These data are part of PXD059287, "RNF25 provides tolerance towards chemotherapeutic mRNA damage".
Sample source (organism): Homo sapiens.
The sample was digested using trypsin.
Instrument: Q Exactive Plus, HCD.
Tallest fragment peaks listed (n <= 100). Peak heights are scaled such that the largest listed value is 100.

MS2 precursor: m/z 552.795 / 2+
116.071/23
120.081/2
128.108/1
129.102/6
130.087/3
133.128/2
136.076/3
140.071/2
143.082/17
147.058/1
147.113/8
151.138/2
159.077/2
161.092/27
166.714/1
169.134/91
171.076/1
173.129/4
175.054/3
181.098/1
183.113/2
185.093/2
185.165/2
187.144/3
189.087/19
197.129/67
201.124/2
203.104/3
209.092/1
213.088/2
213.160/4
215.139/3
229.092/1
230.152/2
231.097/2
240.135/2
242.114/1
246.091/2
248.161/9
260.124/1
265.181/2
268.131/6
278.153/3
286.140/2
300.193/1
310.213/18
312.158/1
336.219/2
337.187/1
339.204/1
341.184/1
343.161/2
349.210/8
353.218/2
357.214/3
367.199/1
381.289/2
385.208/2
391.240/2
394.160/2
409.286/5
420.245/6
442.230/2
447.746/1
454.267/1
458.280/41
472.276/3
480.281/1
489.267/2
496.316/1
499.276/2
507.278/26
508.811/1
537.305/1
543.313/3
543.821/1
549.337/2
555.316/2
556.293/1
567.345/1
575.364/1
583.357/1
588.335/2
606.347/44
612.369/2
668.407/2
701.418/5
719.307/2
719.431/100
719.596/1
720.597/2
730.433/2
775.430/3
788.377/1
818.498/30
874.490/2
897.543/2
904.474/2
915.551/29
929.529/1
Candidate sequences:
1. VTEYLYANK[+4.0251] (moderate, 80%)
2. anything else (very low, 20%)
What each peak is:
a2 173.129
imm Y 136.076
y6 775.430
b2 201.124
b2-H2O 183.113
y5 612.369
y7 904.474
y2 265.181
y1 151.138
y1-H2O 133.128
y3 336.219
b3-H2O 312.158